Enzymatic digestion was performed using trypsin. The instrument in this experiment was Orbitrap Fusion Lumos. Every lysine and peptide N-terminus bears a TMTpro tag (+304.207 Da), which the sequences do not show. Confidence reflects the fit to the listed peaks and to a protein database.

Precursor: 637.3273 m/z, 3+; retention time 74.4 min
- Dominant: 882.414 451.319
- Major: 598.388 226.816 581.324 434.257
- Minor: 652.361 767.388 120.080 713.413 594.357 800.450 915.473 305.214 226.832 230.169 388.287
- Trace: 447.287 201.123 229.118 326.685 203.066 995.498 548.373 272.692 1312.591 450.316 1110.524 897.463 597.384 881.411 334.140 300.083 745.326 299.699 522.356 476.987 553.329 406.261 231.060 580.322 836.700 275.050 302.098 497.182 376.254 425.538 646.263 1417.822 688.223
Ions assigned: y1+ +K (451.32), y2+ +F (598.39), y2++ (299.70), y3+ +D (713.41), y4+ +S (800.45), y5+ +D (915.47), b1+ +E (434.26), b2+ +F (581.32), b3+ +A (652.36), b4+ +D (767.39), b5+ +N(deam) (882.41), b6+ +L (995.50), b7+ +D (1110.52), b9+ +SD (1312.59), y5-H2O+ (897.46), a1+ (406.26), a2+ (553.33), internal N(deam)L-CO (201.12), internal DS (203.07), internal N(deam)L (229.12), internal DN(deam) (231.06), internal ADN(deam) (302.10), internal FAD (334.14), imm(F) (120.08), whole tag (305.21)
Peptide call: EFADN(deam)LDSDFK
Certainty: 99%
PTMs: deamidation on N5
Elemental formula: C73[13C]14H130N14[15N]4O29
Monoisotopic mass: 1908.9602 Da
Error: -0.1 ppm
Matched intensity: 73%
Backbone bonds with an ion: 10 of 10
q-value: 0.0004
Neutral mass: 1908.960 Da
Residues the ladder does not order: none